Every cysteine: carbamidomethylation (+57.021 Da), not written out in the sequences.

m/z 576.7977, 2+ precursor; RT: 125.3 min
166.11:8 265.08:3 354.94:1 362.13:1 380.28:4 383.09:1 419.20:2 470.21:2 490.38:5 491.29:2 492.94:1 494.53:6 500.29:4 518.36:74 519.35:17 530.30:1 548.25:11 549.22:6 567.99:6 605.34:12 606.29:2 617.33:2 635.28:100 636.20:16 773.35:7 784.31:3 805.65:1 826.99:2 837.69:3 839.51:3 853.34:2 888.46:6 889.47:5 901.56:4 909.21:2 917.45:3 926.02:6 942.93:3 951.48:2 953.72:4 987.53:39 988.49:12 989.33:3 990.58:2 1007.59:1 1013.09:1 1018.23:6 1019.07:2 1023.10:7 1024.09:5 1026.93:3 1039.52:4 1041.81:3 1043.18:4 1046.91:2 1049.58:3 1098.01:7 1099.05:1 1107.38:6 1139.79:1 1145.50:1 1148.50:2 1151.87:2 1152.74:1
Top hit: LVTGFSPADVF, 90%
Mods: none
Precursor error: -4.7 ppm
Cleavages seen: 7 of 10
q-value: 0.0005
Neutral mass: 1151.581 Da
Termini: one end was not made by the enzyme
Residues the ladder does not order: V2-T3, G4-F5, P7-A8
Annotation:
mz,ion
635.28,y6
518.36,b5
987.53,b10
519.35,b5 13C
636.20,y6 13C
605.34,b6
988.49,b10 13C
548.25,y5
166.11,y1
773.35,b8
888.46,b9
567.99,precursor-H2O²⁺
490.38,a5
500.29,b5-H2O
1039.52,y10
380.28,y3
265.08,y2
839.51,y8
606.29,b6 13C
617.33,y6-H2O
530.30,y5-H2O

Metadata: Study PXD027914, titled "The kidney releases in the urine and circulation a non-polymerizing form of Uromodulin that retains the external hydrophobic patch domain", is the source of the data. This sample is of Homo sapiens origin. Recorded for this sample: method: Orbitrap Fusion Lumos, chymotrypsin digest, CID. The peptides result from digestion with chymotrypsin. The peptide ions were fragmented by CID. Low-resolution MS/MS; allow 0.5 m/z on fragment masses.